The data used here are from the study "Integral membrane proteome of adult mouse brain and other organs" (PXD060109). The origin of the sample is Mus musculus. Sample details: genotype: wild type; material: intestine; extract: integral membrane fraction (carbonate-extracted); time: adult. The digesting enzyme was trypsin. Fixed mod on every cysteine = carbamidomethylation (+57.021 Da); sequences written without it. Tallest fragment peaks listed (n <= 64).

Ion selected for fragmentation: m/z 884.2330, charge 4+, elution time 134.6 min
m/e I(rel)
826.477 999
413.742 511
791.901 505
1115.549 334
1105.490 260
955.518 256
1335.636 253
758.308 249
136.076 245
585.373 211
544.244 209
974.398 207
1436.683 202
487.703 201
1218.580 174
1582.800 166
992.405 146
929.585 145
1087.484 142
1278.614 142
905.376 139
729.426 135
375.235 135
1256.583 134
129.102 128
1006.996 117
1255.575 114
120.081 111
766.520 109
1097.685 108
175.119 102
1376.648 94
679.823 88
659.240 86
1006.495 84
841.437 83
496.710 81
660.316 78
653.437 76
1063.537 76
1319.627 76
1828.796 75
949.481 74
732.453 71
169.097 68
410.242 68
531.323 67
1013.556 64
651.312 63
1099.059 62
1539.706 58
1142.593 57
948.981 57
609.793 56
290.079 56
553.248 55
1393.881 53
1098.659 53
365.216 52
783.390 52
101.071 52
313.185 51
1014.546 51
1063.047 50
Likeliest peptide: LKVQALIYPALQALDTNVPSQQEGSHFPVLTR 90%
Modified residues: none | Elemental formula: C160H257N43O47 | Theoretical neutral mass: 3532.9042 Da | Precursor mass error: -0.4 ppm | Bond coverage: 14 of 31 | Protein's organism: Mus musculus
Marked peaks: 101.071: Imm-Q, 120.081: Imm-F, 136.076: Imm-Y, 175.119: y1, 313.185: int. QAL, 410.242: int. PALQ, 585.373: y5, 653.437: b6, 732.453: y6, 766.520: b7, 783.390: y14-NH3 2+, 791.901: y14 2+, 841.437: y15 2+, 929.585: b8, 948.981: y17 2+, 949.481: y17 2+ 13C, 1006.495: y18 2+, 1006.996: y18 2+ 13C, 1013.556: y9, 1063.047: y19 2+, 1097.685: b10, 1142.593: y10, 1582.800: y14